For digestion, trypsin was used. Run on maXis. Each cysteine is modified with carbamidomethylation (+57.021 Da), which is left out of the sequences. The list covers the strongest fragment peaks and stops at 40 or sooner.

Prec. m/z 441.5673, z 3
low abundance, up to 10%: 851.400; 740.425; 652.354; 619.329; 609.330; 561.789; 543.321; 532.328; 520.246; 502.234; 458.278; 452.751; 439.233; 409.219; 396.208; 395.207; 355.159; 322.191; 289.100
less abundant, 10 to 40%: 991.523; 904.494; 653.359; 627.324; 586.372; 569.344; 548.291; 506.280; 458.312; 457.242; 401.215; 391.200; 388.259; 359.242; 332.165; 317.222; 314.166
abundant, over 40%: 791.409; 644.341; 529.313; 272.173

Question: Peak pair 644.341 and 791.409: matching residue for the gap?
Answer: Delta = 147.068; match: phenylalanine (F) (residue mass 147.068).

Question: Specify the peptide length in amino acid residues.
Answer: Residue count: 11.

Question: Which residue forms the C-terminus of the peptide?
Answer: Arginine, written R.

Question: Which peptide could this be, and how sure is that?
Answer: TVMSIFDKEPR
Conf.: firm

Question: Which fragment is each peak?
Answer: 272.173: y2, 332.165: b3, 391.200: int(FDK), 396.208: y6^2, 401.215: y3, 452.751: y7^2, 520.246: int(FDKE), 529.313: y4, 561.789: y9^2, 644.341: y5, 791.409: y6, 904.494: y7, 991.523: y8

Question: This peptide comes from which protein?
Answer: Gamma carbonic anhydrase (LOC123425048, A0A8I6WRY7), residues 44 to 54.

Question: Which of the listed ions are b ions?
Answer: b3.